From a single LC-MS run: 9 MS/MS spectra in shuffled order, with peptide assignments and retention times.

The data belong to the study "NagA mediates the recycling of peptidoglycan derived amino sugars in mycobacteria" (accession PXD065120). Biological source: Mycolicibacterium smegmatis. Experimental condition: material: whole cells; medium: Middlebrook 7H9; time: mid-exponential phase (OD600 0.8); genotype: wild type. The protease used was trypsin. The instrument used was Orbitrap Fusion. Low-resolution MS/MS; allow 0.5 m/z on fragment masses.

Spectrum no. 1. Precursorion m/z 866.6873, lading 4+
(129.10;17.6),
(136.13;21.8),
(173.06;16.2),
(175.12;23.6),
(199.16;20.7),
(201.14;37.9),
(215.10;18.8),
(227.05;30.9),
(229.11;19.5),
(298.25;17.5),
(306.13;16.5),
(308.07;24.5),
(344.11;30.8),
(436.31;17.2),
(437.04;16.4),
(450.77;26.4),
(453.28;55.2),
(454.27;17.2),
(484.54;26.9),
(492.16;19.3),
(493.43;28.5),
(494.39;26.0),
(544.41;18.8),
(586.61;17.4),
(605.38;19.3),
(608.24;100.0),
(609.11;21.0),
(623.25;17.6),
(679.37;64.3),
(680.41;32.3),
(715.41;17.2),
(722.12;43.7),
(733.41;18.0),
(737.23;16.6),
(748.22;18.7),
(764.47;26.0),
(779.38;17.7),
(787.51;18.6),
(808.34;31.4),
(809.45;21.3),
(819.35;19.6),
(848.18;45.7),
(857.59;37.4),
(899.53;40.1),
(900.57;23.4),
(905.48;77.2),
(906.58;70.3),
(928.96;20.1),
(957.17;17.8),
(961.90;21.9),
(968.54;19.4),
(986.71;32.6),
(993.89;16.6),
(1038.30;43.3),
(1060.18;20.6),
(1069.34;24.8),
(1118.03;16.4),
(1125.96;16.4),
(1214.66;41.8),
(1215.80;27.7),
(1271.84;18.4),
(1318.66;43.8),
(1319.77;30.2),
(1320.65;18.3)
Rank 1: VGNRPVYLSIDIDVLDPAHAPGTGTPEAGGMTSR (confidence 99%)
Peak assignments: [(129.10, "a2"), (136.13, "Y immonium"), (175.12, "y1"), (453.28, "y9 2+"), (605.38, "b6-H2O"), (608.24, "y6"), (609.11, "y6 isotope"), (679.37, "y7"), (680.41, "y7 isotope"), (722.12, "b13 2+"), (808.34, "y8"), (809.45, "y8 isotope"), (848.18, "y18 2+"), (899.53, "b8"), (900.57, "b8 isotope"), (905.48, "y9"), (961.90, "y20 2+"), (968.54, "b9-H2O"), (986.71, "b9"), (1038.30, "b19 2+"), (1060.18, "y22-H2O 2+"), (1069.34, "y22 2+"), (1125.96, "y23 2+"), (1214.66, "b11"), (1215.80, "b11 isotope"), (1318.66, "y14"), (1319.77, "y14 isotope")]
Recorded at 87.1 min

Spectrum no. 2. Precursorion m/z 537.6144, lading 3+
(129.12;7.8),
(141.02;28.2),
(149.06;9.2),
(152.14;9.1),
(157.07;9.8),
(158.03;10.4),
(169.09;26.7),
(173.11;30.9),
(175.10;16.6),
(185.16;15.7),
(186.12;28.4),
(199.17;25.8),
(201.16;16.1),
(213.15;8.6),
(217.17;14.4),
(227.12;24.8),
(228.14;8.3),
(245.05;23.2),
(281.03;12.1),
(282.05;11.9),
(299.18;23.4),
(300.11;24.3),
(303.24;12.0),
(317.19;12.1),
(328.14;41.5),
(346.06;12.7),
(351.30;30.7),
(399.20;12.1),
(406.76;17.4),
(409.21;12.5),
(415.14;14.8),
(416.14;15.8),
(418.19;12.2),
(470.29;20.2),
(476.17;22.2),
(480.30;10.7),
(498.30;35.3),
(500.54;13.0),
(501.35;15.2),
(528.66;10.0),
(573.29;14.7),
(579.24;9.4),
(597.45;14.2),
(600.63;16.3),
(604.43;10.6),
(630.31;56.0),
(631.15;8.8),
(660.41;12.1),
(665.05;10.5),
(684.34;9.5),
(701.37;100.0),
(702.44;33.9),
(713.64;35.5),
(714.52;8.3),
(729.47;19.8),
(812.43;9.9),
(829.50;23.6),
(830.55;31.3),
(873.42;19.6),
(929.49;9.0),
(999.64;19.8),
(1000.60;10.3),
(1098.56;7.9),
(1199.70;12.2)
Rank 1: ANPETVAVQPWDRK (confidence 99%)
Peak assignments: [(129.12, "y1-H2O"), (152.14, "y2 2+"), (158.03, "a2"), (169.09, "b2-NH3"), (186.12, "b2"), (303.24, "y2"), (351.30, "y5 2+"), (418.19, "y3"), (476.17, "y12 3+"), (500.54, "y8 2+"), (597.45, "b11 2+"), (600.63, "y10 2+"), (604.43, "y4"), (665.05, "y11 2+"), (684.34, "y5-NH3"), (701.37, "y5"), (702.44, "y5 isotope"), (713.64, "y12 2+"), (812.43, "y6-NH3"), (829.50, "y6"), (999.64, "y8"), (1000.60, "y8 isotope"), (1098.56, "y9"), (1199.70, "y10")]
Recorded at 37.9 min

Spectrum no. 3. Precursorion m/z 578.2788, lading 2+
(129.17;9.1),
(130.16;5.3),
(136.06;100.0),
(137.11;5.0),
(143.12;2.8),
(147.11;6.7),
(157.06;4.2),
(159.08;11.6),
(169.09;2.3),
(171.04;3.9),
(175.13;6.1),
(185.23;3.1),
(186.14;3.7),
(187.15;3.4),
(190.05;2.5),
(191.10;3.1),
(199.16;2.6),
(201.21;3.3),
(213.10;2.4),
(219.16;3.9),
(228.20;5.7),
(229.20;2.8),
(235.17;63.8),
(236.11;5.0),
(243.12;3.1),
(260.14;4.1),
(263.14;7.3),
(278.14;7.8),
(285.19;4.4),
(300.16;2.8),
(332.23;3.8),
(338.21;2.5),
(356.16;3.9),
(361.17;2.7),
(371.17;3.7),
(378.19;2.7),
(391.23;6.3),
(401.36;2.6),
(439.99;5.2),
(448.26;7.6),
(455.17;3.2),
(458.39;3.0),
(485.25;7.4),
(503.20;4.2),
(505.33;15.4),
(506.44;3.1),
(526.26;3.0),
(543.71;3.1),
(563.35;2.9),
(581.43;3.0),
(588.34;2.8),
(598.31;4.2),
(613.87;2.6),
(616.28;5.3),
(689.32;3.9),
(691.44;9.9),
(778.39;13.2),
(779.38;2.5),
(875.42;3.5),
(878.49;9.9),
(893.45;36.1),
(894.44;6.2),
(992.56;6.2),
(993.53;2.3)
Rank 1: YVDSWGGLMK (confidence 99%)
Peak assignments: [(129.17, "y1-H2O"), (147.11, "y1"), (159.08, "W immonium"), (235.17, "a2"), (260.14, "y2-H2O"), (263.14, "b2"), (278.14, "y2"), (378.19, "b3"), (391.23, "y3"), (448.26, "y4"), (505.33, "y5"), (506.44, "y5 isotope"), (691.44, "y6"), (778.39, "y7"), (779.38, "y7 isotope"), (875.42, "y8-H2O"), (878.49, "b8"), (893.45, "y8"), (894.44, "y8 isotope"), (992.56, "y9"), (993.53, "y9 isotope")]
Recorded at 64.5 min

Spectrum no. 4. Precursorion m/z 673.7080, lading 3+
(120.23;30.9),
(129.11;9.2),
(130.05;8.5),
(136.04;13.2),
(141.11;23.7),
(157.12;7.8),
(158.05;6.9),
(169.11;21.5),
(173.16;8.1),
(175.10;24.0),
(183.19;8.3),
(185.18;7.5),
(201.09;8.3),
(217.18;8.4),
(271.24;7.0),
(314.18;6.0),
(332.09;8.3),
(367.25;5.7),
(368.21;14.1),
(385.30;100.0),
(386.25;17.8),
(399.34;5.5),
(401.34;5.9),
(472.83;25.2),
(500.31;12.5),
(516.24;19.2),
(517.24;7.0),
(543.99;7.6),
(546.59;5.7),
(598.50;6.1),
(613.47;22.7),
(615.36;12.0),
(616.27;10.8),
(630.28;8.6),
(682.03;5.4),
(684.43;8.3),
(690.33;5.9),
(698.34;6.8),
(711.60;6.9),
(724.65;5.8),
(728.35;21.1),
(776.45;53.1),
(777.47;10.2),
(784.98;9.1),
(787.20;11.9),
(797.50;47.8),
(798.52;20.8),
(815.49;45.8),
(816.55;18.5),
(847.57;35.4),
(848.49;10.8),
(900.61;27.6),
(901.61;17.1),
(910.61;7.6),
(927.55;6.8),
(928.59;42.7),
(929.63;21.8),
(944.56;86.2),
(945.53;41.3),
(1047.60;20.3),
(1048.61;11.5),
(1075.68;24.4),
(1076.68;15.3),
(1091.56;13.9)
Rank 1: MRIDVISIFPAYLDPIR (confidence 99%)
Peak assignments: [(120.23, "F immonium"), (136.04, "Y immonium"), (157.12, "y1-H2O"), (175.10, "y1"), (201.09, "b3 2+"), (367.25, "y3-H2O"), (385.30, "y3"), (386.25, "y3 isotope"), (401.34, "b3"), (472.83, "y8 2+"), (500.31, "y4"), (516.24, "b4"), (517.24, "b4 isotope"), (546.59, "y9 2+"), (613.47, "y5"), (615.36, "b5"), (630.28, "y16 3+"), (728.35, "b6"), (776.45, "y6"), (777.47, "y6 isotope"), (797.50, "b7-H2O"), (798.52, "b7-H2O isotope"), (815.49, "b7"), (816.55, "b7 isotope"), (847.57, "y7"), (848.49, "y7 isotope"), (910.61, "b8-H2O"), (927.55, "y8-NH3"), (928.59, "b8"), (929.63, "b8 isotope"), (944.56, "y8 or y16 2+"), (1075.68, "b9"), (1076.68, "b9 isotope"), (1091.56, "y9")]
Recorded at 105.4 min

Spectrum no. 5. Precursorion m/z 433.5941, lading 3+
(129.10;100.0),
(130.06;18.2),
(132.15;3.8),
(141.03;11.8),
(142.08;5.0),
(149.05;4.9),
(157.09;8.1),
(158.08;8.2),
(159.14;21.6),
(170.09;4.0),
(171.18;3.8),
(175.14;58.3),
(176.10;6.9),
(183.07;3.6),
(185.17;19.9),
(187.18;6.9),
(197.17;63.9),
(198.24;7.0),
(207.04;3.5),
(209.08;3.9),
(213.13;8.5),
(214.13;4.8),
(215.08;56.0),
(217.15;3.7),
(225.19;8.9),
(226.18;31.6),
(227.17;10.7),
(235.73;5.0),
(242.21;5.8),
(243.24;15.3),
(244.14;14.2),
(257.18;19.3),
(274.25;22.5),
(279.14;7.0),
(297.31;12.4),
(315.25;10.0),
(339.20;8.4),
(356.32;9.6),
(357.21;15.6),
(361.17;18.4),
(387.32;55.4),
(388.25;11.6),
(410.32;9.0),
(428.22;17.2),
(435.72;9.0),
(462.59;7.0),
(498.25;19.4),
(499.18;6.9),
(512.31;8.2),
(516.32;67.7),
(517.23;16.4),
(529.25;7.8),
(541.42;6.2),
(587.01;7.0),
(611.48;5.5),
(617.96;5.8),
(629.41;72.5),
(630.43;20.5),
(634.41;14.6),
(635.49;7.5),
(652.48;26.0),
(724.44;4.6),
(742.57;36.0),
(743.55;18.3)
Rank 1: ELADKLLEIVR (confidence 99%)
Peak assignments: [(175.14, "y1"), (215.08, "a2"), (225.19, "b2-H2O"), (243.24, "b2"), (257.18, "y2-NH3"), (274.25, "y2"), (279.14, "b5 2+"), (315.25, "y5 2+"), (387.32, "y3"), (388.25, "y3 isotope"), (435.72, "y7 2+"), (516.32, "y4"), (517.23, "y4 isotope"), (629.41, "y5"), (630.43, "y5 isotope"), (742.57, "y6"), (743.55, "y6 isotope")]
Recorded at 77.8 min

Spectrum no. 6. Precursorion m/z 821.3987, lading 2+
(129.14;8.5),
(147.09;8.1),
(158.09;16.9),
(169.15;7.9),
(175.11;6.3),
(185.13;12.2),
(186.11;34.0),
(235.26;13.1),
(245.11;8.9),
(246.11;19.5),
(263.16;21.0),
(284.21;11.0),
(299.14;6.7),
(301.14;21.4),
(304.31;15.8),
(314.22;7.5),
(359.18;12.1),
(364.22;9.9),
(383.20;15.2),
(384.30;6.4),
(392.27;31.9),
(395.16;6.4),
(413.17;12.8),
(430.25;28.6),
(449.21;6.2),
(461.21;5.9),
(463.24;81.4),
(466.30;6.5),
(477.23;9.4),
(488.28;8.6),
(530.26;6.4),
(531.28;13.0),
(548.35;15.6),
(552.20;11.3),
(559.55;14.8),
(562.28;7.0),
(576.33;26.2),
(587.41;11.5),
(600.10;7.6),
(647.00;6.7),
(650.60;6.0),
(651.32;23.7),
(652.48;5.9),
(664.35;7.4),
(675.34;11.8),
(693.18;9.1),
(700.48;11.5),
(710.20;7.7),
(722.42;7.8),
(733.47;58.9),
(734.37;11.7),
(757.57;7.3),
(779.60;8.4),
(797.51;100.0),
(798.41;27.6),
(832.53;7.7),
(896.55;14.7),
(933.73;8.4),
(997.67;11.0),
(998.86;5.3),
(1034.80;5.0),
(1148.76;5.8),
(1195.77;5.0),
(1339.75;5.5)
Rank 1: NADENTTVPGLM[Oxidation]HVK (confidence 99%)
Peak assignments: [(129.14, "y1-H2O"), (147.09, "y1"), (158.09, "a2"), (169.15, "b2-NH3"), (186.11, "b2"), (246.11, "y2"), (284.21, "b3-NH3"), (301.14, "b3"), (383.20, "y3"), (413.17, "b4-NH3"), (430.25, "b4"), (530.26, "y4"), (700.48, "y6"), (797.51, "y7"), (798.41, "y7 isotope"), (896.55, "y8"), (997.67, "y9"), (998.86, "y9 isotope"), (1195.77, "y11-NH3")]
Recorded at 30.3 min

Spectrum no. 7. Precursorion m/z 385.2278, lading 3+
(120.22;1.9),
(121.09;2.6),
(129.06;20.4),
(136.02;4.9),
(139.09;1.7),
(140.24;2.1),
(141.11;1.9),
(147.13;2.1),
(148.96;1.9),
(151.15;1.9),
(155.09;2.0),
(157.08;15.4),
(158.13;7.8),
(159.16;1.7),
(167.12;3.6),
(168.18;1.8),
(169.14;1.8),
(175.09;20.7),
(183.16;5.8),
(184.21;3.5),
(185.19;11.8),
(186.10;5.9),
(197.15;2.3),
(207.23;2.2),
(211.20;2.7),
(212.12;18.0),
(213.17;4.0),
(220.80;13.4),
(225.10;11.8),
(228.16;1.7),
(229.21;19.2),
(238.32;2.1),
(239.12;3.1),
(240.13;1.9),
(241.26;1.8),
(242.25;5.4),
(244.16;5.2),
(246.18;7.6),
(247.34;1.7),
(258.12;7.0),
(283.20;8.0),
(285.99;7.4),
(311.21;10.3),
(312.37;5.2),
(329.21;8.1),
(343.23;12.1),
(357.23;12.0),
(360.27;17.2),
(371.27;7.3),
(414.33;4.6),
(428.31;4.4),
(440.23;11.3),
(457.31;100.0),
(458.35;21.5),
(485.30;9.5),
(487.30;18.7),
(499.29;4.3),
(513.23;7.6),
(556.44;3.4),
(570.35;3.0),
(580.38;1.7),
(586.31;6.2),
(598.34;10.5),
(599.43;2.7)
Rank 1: LKEAGVVPNAR (confidence 99%)
Peak assignments: [(157.08, "y1-H2O"), (175.09, "y1"), (225.10, "b2-NH3"), (229.21, "y2-NH3 or y4 2+"), (242.25, "b2"), (246.18, "y2"), (343.23, "a3 or y3-NH3"), (360.27, "y3"), (371.27, "b3"), (440.23, "y4-NH3"), (457.31, "y4"), (458.35, "y4 isotope"), (499.29, "b5"), (556.44, "y5"), (598.34, "b6"), (599.43, "b6 isotope")]
Recorded at 24.1 min

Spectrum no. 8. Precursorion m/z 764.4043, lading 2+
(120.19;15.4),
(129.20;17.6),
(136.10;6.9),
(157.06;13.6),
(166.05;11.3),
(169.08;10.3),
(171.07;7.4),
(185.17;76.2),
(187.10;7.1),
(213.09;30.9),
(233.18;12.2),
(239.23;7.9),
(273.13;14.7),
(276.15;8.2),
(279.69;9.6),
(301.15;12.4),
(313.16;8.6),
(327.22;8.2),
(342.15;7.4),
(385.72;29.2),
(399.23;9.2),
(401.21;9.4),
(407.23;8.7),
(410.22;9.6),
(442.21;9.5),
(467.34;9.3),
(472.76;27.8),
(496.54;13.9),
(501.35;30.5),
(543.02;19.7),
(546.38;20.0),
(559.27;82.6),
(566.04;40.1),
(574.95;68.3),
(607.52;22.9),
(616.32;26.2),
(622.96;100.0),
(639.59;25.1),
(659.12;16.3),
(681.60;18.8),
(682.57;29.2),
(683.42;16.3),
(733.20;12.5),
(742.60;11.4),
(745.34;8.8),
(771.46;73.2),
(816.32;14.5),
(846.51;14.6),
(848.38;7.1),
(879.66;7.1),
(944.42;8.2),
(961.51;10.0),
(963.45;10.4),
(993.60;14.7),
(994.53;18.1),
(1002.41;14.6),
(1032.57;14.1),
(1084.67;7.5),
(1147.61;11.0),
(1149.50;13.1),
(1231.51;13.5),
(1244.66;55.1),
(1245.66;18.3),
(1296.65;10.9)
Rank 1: IAVPDADLDDLKSR (confidence 99%)
Peak assignments: [(157.06, "a2 or y1-H2O"), (185.17, "b2"), (496.54, "b5"), (622.96, "y11 2+"), (682.57, "b7"), (683.42, "b7 isotope"), (733.20, "y6"), (846.51, "y7"), (944.42, "y8-NH3"), (961.51, "y8"), (1032.57, "y9"), (1147.61, "y10"), (1244.66, "y11"), (1245.66, "y11 isotope")]
Recorded at 55.1 min

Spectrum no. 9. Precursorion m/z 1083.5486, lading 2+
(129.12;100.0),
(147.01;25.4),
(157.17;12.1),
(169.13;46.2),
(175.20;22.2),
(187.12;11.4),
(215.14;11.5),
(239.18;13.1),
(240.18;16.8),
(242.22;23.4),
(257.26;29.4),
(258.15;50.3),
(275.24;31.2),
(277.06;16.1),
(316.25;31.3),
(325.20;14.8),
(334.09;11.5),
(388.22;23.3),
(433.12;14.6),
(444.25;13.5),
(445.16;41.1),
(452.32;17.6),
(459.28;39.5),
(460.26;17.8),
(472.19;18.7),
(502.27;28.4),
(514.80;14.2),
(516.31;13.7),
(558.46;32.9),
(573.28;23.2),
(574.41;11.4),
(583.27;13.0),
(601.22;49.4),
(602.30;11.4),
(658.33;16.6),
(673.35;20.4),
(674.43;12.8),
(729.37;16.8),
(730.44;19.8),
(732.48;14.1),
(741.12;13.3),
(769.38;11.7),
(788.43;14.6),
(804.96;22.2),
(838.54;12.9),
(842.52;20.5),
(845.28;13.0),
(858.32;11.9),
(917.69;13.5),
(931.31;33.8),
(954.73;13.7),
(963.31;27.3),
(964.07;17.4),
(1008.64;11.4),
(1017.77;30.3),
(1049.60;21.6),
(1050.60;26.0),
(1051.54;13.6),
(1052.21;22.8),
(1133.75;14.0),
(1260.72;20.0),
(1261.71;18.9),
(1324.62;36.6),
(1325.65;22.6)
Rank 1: LKPAFEGVGAM[Oxidation]GGFDDVALQK (confidence 99%)
Peak assignments: [(129.12, "y1-H2O"), (147.01, "y1"), (242.22, "b2"), (257.26, "y2-H2O"), (258.15, "y2-NH3"), (275.24, "y2"), (388.22, "y3"), (459.28, "y4"), (558.46, "y5"), (658.33, "a6"), (673.35, "y6"), (741.12, "y15 2+"), (788.43, "y7"), (842.52, "b8"), (963.31, "y19 2+"), (1049.60, "y10"), (1324.62, "y13"), (1325.65, "y13 isotope")]
Recorded at 65.3 min